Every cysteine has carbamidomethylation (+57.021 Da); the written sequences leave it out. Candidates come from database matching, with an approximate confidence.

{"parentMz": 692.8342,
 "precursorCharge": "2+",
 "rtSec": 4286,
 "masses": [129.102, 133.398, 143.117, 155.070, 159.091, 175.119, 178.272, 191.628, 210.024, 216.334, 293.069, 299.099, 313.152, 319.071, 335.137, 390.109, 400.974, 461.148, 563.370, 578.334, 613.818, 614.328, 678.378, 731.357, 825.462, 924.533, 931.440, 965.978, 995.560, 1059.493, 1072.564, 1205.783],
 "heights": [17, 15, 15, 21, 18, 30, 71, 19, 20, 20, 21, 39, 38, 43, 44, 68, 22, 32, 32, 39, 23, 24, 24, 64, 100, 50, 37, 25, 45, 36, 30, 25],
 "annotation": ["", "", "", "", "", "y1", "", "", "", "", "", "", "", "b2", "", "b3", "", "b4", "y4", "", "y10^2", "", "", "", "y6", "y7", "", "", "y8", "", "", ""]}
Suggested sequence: [+43.0058]-DCAAVFDKFIR - 0.75; alternatively something unlisted - 0.25
Neutral mass: 1383.654 Da

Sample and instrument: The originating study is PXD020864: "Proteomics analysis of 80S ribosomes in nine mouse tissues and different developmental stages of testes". The biological source of the sample is Mus musculus. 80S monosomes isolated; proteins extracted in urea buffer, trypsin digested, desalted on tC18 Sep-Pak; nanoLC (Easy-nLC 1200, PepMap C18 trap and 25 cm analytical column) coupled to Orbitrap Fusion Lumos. Experimental condition: material: brain; time: adult; extract: 80S ribosome (monosome) proteins. Proteins were subjected to digestion with trypsin. Fragmentation: HCD; instrument: Orbitrap Fusion Lumos.